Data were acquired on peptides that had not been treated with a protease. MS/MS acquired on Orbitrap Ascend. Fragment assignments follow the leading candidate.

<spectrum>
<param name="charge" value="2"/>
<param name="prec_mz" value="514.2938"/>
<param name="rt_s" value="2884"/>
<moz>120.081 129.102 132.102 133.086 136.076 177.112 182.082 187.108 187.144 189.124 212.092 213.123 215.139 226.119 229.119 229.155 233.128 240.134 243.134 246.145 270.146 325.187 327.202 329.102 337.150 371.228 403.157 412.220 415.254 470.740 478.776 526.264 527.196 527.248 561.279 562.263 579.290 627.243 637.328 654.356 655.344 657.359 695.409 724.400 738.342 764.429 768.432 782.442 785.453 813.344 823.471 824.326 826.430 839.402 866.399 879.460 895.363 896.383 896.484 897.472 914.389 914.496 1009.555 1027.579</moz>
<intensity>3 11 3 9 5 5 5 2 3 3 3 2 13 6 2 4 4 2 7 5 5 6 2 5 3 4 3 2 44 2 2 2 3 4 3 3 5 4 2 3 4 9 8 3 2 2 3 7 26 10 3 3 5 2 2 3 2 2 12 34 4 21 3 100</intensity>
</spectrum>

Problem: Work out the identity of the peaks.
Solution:
132.102,y1
246.145,y2
657.359,y6
785.453,y7
914.496,y8
243.134,b2
371.228,b3
695.409,b6
782.442,b7
896.484,b8
229.119,y2-NH3
768.432,y7-NH3
897.472,y8-NH3
764.429,b7-H2O
879.460,b8-NH3
215.139,a2
1027.579,precursor
325.187,int PQV
412.220,int PQVS
526.264,int PQVSN

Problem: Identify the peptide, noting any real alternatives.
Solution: IEKPQVSNI [confident, 99%]

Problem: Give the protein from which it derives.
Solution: Fibronectin type III domain-containing protein 3B (FNDC3B, Q53EP0), residues 279 to 287.

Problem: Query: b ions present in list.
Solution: b2, b3, b6, b7 and b8.